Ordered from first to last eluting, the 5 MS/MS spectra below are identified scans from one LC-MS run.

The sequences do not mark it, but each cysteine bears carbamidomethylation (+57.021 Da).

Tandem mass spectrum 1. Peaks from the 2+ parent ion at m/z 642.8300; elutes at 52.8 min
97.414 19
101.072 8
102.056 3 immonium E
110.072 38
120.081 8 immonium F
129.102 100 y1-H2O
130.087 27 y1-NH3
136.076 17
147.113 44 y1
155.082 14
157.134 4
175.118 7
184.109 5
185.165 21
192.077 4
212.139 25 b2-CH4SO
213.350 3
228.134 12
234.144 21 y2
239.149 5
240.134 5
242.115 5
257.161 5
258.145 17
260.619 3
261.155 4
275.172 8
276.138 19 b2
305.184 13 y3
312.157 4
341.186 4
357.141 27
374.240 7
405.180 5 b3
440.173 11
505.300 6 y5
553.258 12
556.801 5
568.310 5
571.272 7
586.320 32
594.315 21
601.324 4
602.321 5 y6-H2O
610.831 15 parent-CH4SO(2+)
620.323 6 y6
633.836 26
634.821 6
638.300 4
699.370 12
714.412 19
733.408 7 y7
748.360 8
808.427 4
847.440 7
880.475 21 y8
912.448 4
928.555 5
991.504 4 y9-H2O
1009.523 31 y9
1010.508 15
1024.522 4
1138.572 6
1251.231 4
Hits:
* M[Oxidation]KEFLDSLASK [99%]
Elemental formula: C56H93N13O19S
Intensity explained: 43%
Order not fixed by the main ion series: M1-K2, S7-L8

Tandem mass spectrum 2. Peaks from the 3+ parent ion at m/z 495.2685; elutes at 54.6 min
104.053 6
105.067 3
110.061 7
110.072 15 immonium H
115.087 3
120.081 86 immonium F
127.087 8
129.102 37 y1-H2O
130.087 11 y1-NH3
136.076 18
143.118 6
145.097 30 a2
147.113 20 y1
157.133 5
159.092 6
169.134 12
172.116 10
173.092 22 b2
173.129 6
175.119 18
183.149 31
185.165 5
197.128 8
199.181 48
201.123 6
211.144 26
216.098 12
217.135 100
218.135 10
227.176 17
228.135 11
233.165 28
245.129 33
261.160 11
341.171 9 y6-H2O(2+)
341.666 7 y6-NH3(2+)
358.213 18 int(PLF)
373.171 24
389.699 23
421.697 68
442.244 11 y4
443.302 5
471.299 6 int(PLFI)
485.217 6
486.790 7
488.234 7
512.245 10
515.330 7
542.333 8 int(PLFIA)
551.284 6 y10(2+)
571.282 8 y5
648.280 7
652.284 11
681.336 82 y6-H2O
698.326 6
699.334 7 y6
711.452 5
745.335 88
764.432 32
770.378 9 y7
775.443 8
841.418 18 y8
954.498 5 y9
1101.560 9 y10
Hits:
* ATPLFIAAQEGHTK [99%]
Elemental formula: C67H106N18O20
Intensity explained: 36%
Order not fixed by the main ion series: A1-T2, P3-L4, G11-T13

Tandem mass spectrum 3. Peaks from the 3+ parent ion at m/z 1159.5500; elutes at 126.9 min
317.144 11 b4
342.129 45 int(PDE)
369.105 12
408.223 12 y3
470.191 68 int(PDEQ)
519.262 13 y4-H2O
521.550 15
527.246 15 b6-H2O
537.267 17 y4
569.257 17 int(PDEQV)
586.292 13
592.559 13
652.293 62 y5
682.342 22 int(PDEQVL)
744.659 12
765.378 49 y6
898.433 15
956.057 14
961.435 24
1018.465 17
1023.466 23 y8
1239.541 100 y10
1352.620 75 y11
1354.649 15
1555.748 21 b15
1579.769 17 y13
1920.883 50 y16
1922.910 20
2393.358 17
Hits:
* SAGTVELDDQIQANLPDEQVLSEEEIDENFK with an M+1 precursor [90%]
Elemental formula: C147H231N37O60
Intensity explained: 77%
Order not fixed by the main ion series: S1-T4, V5-L15, P16-E18, Q19-V20, S22-E23, N29-K31

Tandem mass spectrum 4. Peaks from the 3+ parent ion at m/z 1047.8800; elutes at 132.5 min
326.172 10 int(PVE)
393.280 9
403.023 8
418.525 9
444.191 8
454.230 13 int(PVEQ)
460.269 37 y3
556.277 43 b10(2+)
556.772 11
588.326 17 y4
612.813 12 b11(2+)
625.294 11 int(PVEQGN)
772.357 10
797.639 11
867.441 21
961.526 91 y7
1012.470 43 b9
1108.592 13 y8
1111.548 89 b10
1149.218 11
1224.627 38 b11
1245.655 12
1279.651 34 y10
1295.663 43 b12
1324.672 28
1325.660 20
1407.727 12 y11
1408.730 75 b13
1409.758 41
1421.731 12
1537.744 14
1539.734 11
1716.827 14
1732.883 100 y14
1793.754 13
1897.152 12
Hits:
* SVHPYEVAEVIALPVEQGNFPYLQWVR with an M+1 precursor [90%]
Elemental formula: C148H218N36O40
Intensity explained: 71%
Order not fixed by the main ion series: S1-E9, P14-E16, G18-N19, P21-L23, W25-R27

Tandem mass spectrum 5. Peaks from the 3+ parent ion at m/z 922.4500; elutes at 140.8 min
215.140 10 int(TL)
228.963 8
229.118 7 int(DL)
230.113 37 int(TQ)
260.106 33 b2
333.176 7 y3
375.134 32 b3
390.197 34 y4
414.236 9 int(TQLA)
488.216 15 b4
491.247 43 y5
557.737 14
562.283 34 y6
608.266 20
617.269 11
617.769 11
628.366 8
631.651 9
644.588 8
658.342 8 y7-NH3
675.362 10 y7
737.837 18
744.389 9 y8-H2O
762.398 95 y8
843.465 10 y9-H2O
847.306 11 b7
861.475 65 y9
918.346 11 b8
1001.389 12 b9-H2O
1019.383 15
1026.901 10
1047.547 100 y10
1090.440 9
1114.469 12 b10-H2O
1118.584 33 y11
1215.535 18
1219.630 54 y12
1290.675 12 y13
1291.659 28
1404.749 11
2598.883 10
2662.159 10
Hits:
* MQDLDEDATLTQLATAWVSLATGGEK with an M+1 precursor [90%]
Elemental formula: C118H190N30O44S
Intensity explained: 76%
Order not fixed by the main ion series: M1-Q2, D5-D7, T9-L13, G24-K26

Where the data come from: The analysed material came from Homo sapiens. The sample: strain: UT-7; material: cultured cells; fraction: SCX fraction 4; method: Q Exactive, label-free. Peptides were produced with trypsin as the protease. Fragmentation used: HCD.